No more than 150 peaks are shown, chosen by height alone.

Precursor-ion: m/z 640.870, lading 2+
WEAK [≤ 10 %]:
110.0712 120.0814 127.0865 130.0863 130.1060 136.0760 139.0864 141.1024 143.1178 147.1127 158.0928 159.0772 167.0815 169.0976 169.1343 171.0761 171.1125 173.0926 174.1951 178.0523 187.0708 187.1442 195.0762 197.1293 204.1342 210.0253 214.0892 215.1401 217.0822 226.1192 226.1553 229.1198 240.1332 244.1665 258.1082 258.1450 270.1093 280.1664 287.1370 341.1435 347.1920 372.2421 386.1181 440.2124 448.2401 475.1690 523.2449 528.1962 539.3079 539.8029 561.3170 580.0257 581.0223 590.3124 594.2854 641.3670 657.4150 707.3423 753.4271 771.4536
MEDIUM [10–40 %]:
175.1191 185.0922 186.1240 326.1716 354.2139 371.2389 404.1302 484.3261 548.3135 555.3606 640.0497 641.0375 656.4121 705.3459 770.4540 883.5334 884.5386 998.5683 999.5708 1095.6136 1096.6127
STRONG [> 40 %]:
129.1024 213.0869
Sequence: GKPDLNTALPVR (prob. 0.99)
Formula: C56H97N17O17
Theoretical neutral mass: 1279.7248 Da
Share of listed intensity explained: 58%
Bonds covered: 9 of 11
Taxon: Homo sapiens
Neutral mass: 1279.725 Da
Order taken from the database: G1-K2, P10-V11
Interpreted peaks:
175.1191: y1
371.2389: y3
484.3261: y4
555.3606: y5
656.4121: y6
770.4540: y7
883.5334: y8
998.5683: y9
1095.6136: y10
548.3135: y10++
186.1240: b2
158.0928: y1-NH3
354.2139: y3-NH3
753.4271: y7-NH3
539.3079: y10-H2O++
539.8029: y10-NH3++
169.0976: b2-NH3
169.1343: internal-PV-CO
173.0926: internal-TA
185.0922: internal-PD-CO
197.1293: internal-PV
213.0869: internal-PD
226.1553: internal-KP
229.1198: internal-DL
287.1370: internal-NTA
326.1716: internal-PDL
440.2124: internal-PDLN
214.0892: internal-PD isotope
372.2421: y3 isotope
657.4150: y6 isotope
771.4536: y7 isotope
884.5386: y8 isotope
999.5708: y9 isotope
1096.6127: y10 isotope

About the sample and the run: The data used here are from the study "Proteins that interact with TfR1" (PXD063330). Source organism: Homo sapiens. Anti-Flag immunoprecipitation from Flag-TfR1 stably transfected cells; proteins separated on silver-stained gel, excised, destained, reduced (DTT), alkylated (iodoacetamide), trypsin digested overnight; nanoLC-MS/MS on Q Exactive. The sample: material: cell lysate immunoprecipitate; genotype: stable Flag-TfR1 expression; treatment: anti-Flag pull-down (bait Flag-TfR1); extract: anti-Flag immunoprecipitation, gel-excised tryptic digest. The protein sample was treated with trypsin for digestion. Instrument: Q Exactive, HCD.